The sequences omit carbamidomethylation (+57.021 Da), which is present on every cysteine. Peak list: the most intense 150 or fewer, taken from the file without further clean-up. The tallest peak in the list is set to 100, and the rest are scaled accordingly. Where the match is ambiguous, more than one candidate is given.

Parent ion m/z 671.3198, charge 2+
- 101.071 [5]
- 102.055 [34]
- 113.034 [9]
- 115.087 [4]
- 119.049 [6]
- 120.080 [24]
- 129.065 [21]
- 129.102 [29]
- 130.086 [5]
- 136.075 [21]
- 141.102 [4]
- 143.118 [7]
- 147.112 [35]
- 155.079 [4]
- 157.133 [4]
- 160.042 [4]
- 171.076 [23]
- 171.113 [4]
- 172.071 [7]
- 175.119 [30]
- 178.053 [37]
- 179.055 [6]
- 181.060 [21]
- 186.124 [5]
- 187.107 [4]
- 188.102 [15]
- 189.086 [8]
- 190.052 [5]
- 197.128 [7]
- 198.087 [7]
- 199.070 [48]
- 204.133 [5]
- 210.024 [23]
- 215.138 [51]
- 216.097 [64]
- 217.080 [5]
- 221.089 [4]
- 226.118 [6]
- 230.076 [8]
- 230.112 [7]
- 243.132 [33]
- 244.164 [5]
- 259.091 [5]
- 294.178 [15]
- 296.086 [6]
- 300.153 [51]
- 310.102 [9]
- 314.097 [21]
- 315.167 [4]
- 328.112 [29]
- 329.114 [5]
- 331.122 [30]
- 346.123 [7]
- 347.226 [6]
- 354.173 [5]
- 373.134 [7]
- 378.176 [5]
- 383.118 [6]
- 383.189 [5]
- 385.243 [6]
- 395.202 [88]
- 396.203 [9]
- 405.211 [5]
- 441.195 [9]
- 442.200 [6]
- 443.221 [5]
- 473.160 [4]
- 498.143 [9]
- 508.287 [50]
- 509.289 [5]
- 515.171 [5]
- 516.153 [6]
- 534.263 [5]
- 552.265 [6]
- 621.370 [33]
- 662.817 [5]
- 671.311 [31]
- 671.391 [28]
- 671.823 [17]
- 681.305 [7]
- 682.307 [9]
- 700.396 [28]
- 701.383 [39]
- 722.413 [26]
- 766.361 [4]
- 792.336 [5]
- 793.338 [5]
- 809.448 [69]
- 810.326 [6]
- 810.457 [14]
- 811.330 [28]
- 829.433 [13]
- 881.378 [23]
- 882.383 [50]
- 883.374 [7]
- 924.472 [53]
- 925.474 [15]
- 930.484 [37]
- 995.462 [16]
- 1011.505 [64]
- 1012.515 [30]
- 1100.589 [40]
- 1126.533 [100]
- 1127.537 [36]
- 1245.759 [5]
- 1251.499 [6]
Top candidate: TNDSDSTLIGYR
Estimated confidence: 0.99
Modifications: none | Formula: C55H88N16O23 | Precursor error: +3.1 ppm | Matched intensity: 51% | Bonds covered: 9 of 11 | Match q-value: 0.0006 | Protein match: Uncharacterized protein (DDB_G0272995, Q558Z1) | Protein positions: 141-152 | Organism: Dictyostelium discoideum
What each peak is:
* 136.08 = imm(Y)
* 143.12 = internal IG-CO
* 171.08 = internal ST-H2O
* 171.11 = internal IG
* 175.12 = y1
* 188.10 = a2
* 189.09 = internal ST
* 197.13 = internal TL-H2O
* 198.09 = b2-H2O
* 199.07 = b2-NH3
* 215.14 = internal TL
* 216.10 = b2
* 221.09 = internal GY
* 230.08 = internal ND
* 314.10 = b3-NH3
* 331.12 = b3
* 378.18 = y3-NH3
* 385.24 = internal TLIG
* 395.20 = y3
* 396.20 = y3 isotope
* 508.29 = y4
* 509.29 = y4 isotope
* 515.17 = b5-H2O
* 516.15 = b5-NH3
* 621.37 = y5
* 671.31 = p 2+
* 722.41 = y6
* 809.45 = y7
* 810.46 = y7 isotope
* 924.47 = y8
* 925.47 = y8 isotope
* 1011.51 = y9
* 1012.52 = y9 isotope
* 1126.53 = y10
* 1127.54 = y10 isotope

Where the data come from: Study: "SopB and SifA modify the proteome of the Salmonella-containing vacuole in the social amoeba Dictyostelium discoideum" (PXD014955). Species listed for the study: Dictyostelium discoideum and Salmonella enterica subsp. enterica serovar Typhimurium str. 14028S. Recorded for this sample: fraction: gel slice 1. The proteins underwent trypsin digestion. Instrument used: Q Exactive. Fragmentation used: HCD.